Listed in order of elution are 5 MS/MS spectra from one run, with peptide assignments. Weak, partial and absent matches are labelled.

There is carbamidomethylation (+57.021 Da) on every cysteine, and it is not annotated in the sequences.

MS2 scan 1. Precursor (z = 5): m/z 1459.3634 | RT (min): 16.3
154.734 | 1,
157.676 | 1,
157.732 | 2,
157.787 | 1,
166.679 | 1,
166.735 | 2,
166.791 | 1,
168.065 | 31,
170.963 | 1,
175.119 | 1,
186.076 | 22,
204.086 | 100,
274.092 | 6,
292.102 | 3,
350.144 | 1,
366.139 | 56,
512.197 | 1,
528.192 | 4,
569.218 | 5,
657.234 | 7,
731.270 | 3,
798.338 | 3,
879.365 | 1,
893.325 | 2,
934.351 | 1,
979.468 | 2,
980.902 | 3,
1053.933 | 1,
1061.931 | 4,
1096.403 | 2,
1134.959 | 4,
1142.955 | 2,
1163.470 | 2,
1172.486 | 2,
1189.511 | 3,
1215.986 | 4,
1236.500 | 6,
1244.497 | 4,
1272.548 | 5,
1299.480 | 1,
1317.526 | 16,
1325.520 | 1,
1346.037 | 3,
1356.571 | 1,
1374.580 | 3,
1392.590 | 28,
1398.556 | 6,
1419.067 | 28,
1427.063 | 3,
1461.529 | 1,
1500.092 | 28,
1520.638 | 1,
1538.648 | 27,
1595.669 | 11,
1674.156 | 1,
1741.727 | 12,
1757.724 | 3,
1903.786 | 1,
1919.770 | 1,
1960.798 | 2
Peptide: no peptide assigned
Observed mass: 7291.781 Da

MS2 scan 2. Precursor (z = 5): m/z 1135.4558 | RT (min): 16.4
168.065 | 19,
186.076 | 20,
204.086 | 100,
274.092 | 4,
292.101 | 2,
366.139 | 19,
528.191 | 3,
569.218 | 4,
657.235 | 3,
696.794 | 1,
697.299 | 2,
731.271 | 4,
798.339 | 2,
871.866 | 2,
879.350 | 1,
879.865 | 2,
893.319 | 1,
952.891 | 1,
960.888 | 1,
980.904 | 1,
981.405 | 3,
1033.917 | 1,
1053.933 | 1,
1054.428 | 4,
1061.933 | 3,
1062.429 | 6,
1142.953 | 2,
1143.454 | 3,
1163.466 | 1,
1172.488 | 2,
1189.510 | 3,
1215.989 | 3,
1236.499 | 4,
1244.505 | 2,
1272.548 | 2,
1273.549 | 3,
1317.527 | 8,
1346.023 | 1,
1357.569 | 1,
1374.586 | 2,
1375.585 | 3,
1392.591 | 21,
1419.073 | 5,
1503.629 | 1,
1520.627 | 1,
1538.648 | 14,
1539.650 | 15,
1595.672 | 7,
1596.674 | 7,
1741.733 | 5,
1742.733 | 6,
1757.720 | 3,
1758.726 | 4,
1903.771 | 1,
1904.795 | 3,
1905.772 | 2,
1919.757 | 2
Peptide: CEGDVN[Glycan:HexNAc4Hex3NeuAc1]ECLSNPCDPRGTQNCVQRVNDFHCECR at M+1 (confidence 90%)
Bonds covered: 7 of 32
Observed mass: 5672.243 Da (M+1 peak)
Order taken from the database: C1-L9, S10-R16, T18-V22, N26-R33
Explained peaks:
168.065 | 19 "HexNAc-2H2O oxonium",
186.076 | 20 "HexNAc-H2O oxonium",
204.086 | 100 "HexNAc oxonium",
274.092 | 4 "NeuAc-H2O oxonium",
292.101 | 2 "NeuAc oxonium",
366.139 | 19 "HexHexNAc oxonium",
528.191 | 3 "Hex2HexNAc oxonium",
569.218 | 4 "y8²⁺",
657.235 | 3 "HexHexNAcNeuAc oxonium",
696.794 | 1 "y10²⁺",
697.299 | 2 "y10²⁺ M+1",
731.271 | 4 "?",
798.339 | 2 "?",
871.866 | 2 "?",
879.350 | 1 "?",
879.865 | 2 "?",
893.319 | 1 "?",
952.891 | 1 "?",
960.888 | 1 "?",
980.904 | 1 "?",
981.405 | 3 "?",
1033.917 | 1 "?",
1053.933 | 1 "?",
1054.428 | 4 "?",
1061.933 | 3 "y16²⁺",
1062.429 | 6 "y16²⁺ M+1",
1142.953 | 2 "?",
1143.454 | 3 "b20-H2O²⁺",
1163.466 | 1 "Y3⁴⁺",
1172.488 | 2 "?",
1189.510 | 3 "?",
1215.989 | 3 "?",
1236.499 | 4 "y9",
1244.505 | 2 "Y5⁴⁺",
1272.548 | 2 "?",
1273.549 | 3 "?",
1317.527 | 8 "?",
1346.023 | 1 "b23²⁺",
1357.569 | 1 "?",
1374.586 | 2 "y10-H2O",
1375.585 | 3 "y10-NH3",
1392.591 | 21 "y10",
1419.073 | 5 "?",
1503.629 | 1 "y24²⁺",
1520.627 | 1 "y11",
1538.648 | 14 "?",
1539.650 | 15 "?",
1595.672 | 7 "?",
1596.674 | 7 "?",
1741.733 | 5 "?",
1742.733 | 6 "?",
1757.720 | 3 "?",
1758.726 | 4 "?",
1903.771 | 1 "b16",
1904.795 | 3 "?",
1905.772 | 2 "?",
1919.757 | 2 "?"

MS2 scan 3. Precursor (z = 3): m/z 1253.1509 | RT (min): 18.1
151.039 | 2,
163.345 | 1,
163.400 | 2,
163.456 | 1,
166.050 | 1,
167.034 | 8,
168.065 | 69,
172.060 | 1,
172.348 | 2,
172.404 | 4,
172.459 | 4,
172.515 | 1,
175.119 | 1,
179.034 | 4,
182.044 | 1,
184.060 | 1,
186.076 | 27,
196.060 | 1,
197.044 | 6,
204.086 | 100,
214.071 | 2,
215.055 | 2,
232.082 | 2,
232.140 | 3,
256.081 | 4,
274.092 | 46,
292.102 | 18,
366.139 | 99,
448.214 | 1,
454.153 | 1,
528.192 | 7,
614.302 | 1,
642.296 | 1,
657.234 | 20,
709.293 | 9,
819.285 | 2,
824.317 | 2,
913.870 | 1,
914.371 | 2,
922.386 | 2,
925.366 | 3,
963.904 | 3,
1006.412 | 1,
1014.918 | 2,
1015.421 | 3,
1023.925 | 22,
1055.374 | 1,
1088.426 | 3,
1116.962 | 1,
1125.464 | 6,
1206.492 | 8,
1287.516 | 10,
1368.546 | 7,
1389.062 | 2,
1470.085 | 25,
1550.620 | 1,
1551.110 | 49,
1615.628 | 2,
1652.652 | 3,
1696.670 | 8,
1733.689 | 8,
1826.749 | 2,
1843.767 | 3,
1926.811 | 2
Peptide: no confident match
Observed mass: 3756.431 Da

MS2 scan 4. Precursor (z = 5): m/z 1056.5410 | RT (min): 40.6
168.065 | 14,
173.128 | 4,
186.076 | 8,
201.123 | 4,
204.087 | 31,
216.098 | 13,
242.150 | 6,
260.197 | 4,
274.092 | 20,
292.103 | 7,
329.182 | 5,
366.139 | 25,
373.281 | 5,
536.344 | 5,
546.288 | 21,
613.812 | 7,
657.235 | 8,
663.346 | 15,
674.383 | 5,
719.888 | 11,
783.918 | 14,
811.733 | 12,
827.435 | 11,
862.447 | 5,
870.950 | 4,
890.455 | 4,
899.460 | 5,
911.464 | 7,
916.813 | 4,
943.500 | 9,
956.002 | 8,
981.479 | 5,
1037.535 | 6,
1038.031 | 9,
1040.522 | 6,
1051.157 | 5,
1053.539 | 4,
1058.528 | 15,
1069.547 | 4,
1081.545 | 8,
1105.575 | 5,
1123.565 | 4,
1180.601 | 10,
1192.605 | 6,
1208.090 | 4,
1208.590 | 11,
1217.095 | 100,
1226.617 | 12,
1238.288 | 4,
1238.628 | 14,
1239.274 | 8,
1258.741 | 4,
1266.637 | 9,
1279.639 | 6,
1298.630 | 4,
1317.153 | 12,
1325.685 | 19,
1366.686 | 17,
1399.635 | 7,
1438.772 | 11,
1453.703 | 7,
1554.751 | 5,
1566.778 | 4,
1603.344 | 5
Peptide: none found
Observed mass: 5277.669 Da

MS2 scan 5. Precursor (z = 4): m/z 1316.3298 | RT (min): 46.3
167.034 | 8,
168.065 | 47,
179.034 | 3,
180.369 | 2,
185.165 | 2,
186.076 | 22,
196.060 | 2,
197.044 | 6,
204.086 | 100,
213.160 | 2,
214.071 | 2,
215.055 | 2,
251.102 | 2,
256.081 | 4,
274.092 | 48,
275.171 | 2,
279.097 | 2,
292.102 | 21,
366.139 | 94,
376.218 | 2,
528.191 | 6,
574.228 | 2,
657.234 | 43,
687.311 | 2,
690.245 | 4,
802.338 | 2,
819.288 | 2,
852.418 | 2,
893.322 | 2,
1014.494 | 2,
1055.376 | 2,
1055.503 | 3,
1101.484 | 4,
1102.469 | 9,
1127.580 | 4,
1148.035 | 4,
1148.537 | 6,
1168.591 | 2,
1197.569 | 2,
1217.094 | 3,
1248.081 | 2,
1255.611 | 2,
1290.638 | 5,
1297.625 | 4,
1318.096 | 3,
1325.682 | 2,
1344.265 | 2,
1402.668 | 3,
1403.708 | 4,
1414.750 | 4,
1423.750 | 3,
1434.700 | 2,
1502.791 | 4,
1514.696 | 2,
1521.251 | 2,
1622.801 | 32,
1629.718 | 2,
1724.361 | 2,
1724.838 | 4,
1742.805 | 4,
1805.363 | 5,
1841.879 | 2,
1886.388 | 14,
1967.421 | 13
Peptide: unknown
Observed mass: 5261.290 Da

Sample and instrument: The proteins were cleaved with trypsin. The peptide ions were fragmented by HCD.